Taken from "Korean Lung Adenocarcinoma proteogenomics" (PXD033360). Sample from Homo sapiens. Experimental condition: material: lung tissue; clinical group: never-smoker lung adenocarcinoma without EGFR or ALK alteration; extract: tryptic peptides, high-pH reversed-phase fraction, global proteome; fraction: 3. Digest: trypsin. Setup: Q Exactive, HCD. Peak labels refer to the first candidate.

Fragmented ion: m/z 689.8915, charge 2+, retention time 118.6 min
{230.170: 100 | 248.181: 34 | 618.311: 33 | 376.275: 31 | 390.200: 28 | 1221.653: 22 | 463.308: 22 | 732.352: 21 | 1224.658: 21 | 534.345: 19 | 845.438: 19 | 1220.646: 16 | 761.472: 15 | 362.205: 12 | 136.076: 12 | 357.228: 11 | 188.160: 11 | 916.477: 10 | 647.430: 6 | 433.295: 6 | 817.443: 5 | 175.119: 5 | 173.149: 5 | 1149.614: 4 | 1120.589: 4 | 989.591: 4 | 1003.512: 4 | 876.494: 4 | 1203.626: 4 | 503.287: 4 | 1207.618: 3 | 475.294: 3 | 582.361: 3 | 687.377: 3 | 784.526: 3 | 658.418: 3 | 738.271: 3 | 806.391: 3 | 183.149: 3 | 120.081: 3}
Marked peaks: 230.170 cleaved tag, 618.311 b3, 376.275 y1, 390.200 b1, 463.308 y2, 732.352 b4, 534.345 y3, 845.438 b5, 761.472 y5, 362.205 a1, 916.477 b6, 647.430 y4, 817.443 a5, 989.591 y7, 1003.512 b7, 876.494 y6, 503.287 b2, 475.294 a2
Best candidate: [TMT6plex]-C[Carbamidomethyl]LDNLASK[TMT6plex]
Match probability: 99%
Other candidates: n/a
Intensity explained: 65%
Backbone bonds with an ion: 7 of 7
Taxon: Homo sapiens
Residues the ladder does not order: none